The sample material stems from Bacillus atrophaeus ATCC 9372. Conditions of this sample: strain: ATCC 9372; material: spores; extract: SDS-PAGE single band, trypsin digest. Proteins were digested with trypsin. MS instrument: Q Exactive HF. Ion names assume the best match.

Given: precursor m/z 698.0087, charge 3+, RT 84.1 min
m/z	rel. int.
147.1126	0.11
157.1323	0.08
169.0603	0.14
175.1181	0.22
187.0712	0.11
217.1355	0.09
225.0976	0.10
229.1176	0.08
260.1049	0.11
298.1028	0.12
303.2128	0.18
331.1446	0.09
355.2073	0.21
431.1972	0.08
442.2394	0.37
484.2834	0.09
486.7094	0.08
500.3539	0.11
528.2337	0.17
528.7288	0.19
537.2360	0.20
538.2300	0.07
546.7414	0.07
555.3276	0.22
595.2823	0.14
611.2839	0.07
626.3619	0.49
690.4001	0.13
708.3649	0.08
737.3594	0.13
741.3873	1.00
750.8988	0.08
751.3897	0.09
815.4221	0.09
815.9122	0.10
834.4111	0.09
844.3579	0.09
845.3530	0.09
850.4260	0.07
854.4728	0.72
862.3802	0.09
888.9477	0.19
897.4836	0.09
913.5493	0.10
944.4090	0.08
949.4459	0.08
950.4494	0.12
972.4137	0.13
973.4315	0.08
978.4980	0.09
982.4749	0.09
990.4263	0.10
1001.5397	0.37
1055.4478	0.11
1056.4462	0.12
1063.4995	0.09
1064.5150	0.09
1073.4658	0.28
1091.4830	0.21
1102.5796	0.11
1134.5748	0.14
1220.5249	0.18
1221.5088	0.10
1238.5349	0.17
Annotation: 147.1126 = y1 +K, 355.2073 = y3 +HA, 442.2394 = y4 +S, 555.3276 = y5 +I, 626.3619 = y6 +A, 741.3873 = y7 +D, 854.4728 = y8 +L, 1001.5397 = y9 +F, 1102.5796 = y10 +T, 750.8988 = y13^2 +RNQ, 815.4221 = y14^2 +E, 888.9477 = y15^2 +F, 187.0712 = b2 +EG, 990.4263 = b8, 1091.4830 = b9 +T, 1238.5349 = b10 +F, 169.0603 = b2-H2O, 298.1028 = b3-H2O, 844.3579 = b7-H2O, 845.3530 = b7-NH3, 972.4137 = b8-H2O, 486.7094 = b8-H2O^2, 1073.4658 = b9-H2O, 537.2360 = b9-H2O^2, 1220.5249 = b10-H2O, 1221.5088 = b10-NH3, 225.0976 = int. SH, 229.1176 = int. LD
Proposed peptide: EGEFERNQTFLDAISHAK
Confidence: firm
Modified residues: none | Elemental formula: C91H138N26O31 | Error: +1.0 ppm | Backbone bonds with an ion: 13 of 17 | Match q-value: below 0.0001 | Protein: 2,3-bisphosphoglycerate-independent phosphoglycerate mutase (gpmI, A0ABN3ZDW6) | Position in protein: 88-105 | Order taken from the database: E1-G2, R6-Q8, H16-A17